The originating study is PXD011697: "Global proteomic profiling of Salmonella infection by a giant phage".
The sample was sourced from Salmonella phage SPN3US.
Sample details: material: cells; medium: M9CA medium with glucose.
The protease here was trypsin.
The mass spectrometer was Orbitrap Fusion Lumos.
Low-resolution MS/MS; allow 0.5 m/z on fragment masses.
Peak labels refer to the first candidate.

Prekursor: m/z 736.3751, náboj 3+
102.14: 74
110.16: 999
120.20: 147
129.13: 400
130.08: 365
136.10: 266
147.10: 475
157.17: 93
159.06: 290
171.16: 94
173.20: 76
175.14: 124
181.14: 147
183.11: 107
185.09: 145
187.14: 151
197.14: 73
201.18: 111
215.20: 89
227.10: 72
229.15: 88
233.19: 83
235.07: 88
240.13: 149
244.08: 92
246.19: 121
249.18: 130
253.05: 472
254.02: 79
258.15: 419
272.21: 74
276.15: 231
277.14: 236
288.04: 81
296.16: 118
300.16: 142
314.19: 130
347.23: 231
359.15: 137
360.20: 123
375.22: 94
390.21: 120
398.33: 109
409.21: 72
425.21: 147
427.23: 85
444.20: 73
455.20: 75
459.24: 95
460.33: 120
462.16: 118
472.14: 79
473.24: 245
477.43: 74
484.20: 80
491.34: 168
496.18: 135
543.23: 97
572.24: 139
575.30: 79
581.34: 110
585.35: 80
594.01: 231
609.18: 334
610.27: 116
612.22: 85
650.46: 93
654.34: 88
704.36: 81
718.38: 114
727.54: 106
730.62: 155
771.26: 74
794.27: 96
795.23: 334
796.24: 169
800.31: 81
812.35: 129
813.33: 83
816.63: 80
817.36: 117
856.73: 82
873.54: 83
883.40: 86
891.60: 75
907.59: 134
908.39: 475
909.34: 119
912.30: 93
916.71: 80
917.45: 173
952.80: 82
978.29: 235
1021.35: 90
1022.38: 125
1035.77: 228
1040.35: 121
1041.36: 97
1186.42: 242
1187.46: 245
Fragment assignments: 147.10 [y1 +K], 276.15 [y2 +E], 375.22 [y3 +V], 462.16 [y4 +S], 575.30 [y5 +L], 704.36 [y6 +E], 594.01 [y10 2+], 650.46 [y11 2+ +I], 856.73 [y14 2+ +LWL], 1035.77 [y18 2+], 253.05 [b2 +HN[+0.9840]], 496.18 [b5 +GDA], 609.18 [b6 +L], 795.23 [b7 +W], 398.33 [b7 2+], 908.39 [b8 +L], 455.20 [b8 2+], 817.36 [b14 2+], 873.54 [b15 2+ +L], 129.13 [y1-H2O], 258.15 [y2-H2O], 444.20 [y4-H2O], 235.07 [b2-H2O], 730.62 [parent-H2O 3+], 110.16 [Imm-H], 159.06 [Imm-W], 610.27 [b6 M+1], 796.24 [b7 M+1], 909.34 [b8 M+1]
Putative IDs: {"HN[+0.9840]GDALWLIPNRDELSVEK": "confident"}
Modified residues: deamidation on N2; Elemental formula: C97H151N27O32; Monoisotopic mass: 2206.1018 Da; Matched intensity: 43%; Bond coverage: 13 of 18; Source protein: Uncharacterized protein (SPN3US_0181, G5DES4); Position in protein: 107-125; Organism: Salmonella phage; Residues whose order the peaks leave open: G3-A5, P10-D13